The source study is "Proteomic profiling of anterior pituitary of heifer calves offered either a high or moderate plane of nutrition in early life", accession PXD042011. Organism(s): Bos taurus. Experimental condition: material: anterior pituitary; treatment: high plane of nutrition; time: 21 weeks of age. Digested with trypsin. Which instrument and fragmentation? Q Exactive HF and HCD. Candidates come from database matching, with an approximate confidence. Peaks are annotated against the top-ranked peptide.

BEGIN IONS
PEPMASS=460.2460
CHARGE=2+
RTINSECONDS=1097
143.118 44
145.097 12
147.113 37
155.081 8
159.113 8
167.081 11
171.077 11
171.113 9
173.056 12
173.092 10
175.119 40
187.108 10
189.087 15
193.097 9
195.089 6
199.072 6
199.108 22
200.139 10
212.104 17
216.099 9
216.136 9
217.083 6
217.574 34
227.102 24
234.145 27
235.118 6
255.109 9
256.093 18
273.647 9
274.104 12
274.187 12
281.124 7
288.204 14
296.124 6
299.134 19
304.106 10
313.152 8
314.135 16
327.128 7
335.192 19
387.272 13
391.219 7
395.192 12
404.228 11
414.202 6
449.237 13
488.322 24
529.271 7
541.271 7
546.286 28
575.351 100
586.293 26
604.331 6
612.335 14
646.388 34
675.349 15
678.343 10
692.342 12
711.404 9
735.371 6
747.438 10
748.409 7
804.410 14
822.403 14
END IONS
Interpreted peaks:
b2 173.06
y1 175.12
b3-H2O 256.09
b3 274.10
y2 288.20
b4-H2O 327.13
y3 387.27
y4 488.32
y5 575.35
y6 646.39
y7 747.44
Match: GDTASTVLR - 0.99
Monoisotopic mass: 918.4771 Da
Precursor mass error: +0.4 ppm
Matched intensity: 29%
Organism: Bos taurus
Neutral mass: 918.477 Da